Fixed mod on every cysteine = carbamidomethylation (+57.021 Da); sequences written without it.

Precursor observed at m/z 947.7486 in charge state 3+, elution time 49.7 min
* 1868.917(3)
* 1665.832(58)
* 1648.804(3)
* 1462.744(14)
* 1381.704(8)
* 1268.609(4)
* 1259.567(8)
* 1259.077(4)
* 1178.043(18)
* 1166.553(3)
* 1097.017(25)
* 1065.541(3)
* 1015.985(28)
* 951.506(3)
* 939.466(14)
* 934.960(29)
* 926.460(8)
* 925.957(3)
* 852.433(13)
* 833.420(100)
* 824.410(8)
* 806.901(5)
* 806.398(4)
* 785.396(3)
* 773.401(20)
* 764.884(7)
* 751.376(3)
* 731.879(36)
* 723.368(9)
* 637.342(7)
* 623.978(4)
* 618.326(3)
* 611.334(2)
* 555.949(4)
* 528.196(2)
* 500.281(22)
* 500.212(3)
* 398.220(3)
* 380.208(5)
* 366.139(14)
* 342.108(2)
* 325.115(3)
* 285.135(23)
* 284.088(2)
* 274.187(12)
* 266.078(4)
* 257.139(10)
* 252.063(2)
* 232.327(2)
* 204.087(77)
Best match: HFIN(HexNAc2Hex6)VTNHPEVR
ID confidence: 90%
PTMs: an N-glycan of composition HexNAc2Hex6 on N4 | Theoretical neutral mass: 2840.2234 Da | Precursor error: +0.2 ppm | Protein match: Vitellogenin (NEMVEDRAFT_v1g205229, A7S177) | Position in protein: 620-631 | Organism: Nematostella vectensis | Precursor neutral mass: 2840.224 Da | Order not shown by the fragments: H1-F2, P9-E10, V11-R12
What each peak is:
* 1868.917(3) (Y2)
* 1665.832(58) (Y1)
* 1648.804(3) (none)
* 1462.744(14) (Y0)
* 1381.704(8) (none)
* 1268.609(4) (none)
* 1259.567(8) (none)
* 1259.077(4) (none)
* 1178.043(18) (Y5^2)
* 1166.553(3) (none)
* 1097.017(25) (Y4^2)
* 1065.541(3) (y9)
* 1015.985(28) (Y3^2)
* 951.506(3) (y8)
* 939.466(14) (none)
* 934.960(29) (Y2^2)
* 926.460(8) (none)
* 925.957(3) (none)
* 852.433(13) (y7)
* 833.420(100) (Y1^2)
* 824.410(8) (none)
* 806.901(5) (none)
* 806.398(4) (none)
* 785.396(3) (none)
* 773.401(20) (none)
* 764.884(7) (none)
* 751.376(3) (y6)
* 731.879(36) (Y0^2)
* 723.368(9) (none)
* 637.342(7) (y5)
* 623.978(4) (none)
* 618.326(3) (none)
* 611.334(2) (b5)
* 555.949(4) (Y1^3)
* 528.196(2) (oxonium Hex2HexNAc)
* 500.281(22) (y4)
* 500.212(3) (none)
* 398.220(3) (b3)
* 380.208(5) (b3-H2O)
* 366.139(14) (oxonium HexHexNAc)
* 342.108(2) (none)
* 325.115(3) (none)
* 285.135(23) (b2)
* 284.088(2) (none)
* 274.187(12) (y2)
* 266.078(4) (none)
* 257.139(10) (a2)
* 252.063(2) (none)
* 232.327(2) (none)
* 204.087(77) (oxonium HexNAc)

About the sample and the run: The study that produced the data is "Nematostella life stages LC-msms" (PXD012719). Organism of origin: Nematostella vectensis. The peptides result from digestion with trypsin. Instrument = Q Exactive; fragmentation = HCD.